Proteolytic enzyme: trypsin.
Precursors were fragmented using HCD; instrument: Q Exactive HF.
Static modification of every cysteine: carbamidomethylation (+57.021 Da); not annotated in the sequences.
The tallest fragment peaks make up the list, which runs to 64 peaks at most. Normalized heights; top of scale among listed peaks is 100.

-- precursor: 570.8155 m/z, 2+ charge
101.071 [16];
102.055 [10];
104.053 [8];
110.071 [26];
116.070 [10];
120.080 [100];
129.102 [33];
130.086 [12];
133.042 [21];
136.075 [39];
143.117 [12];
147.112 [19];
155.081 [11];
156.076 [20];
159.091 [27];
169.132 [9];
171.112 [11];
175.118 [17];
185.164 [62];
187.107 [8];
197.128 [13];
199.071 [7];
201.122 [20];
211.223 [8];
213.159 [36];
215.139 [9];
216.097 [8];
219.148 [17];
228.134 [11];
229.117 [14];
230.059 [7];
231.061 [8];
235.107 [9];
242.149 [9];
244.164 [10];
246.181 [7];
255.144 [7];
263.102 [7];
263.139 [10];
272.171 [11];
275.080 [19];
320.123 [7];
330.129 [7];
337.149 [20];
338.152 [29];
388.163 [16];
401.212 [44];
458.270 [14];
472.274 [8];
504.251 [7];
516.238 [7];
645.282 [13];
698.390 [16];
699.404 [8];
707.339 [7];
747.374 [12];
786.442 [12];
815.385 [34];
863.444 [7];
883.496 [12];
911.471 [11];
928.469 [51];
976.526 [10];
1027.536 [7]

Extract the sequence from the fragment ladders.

The precursor at m/z 570.8155, charge 2+, has a neutral mass of 1139.616 Da.

From the C-terminus, the y series, with water plus one proton (19.018) as its origin:
y1 175.118: +156.100 = R
y3 401.212: +226.094 = perhaps E + P (order unknown)
y4 516.238: +115.026 = D
y5 645.282: +129.044 = E
y7 815.385: +170.103 = perhaps A + V, or G + L/I (order unknown)
y8 928.469: +113.084 = L/I
y9 1027.536: +99.067 = V
Remainder from the last y ion to MH+: 113.09 = L/I

These singly charged ions give only part of the sequence: LVL(170.103 Da)ED(226.094 Da)R. Any L could be I.

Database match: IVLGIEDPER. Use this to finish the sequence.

GI accounts for the 170.103 gap (calc. 170.106).
PE accounts for the 226.094 gap (calc. 226.095).
Whole peptide: calculated 1139.619 Da, measured 1139.616.

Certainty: firm, 99%
Annotated peaks: 175.118 is y1; 401.212 is y3; 516.238 is y4; 645.282 is y5; 815.385 is y7; 928.469 is y8; 1027.536 is y9; 213.159 is b2; 185.164 is a2; 102.055 is E immonium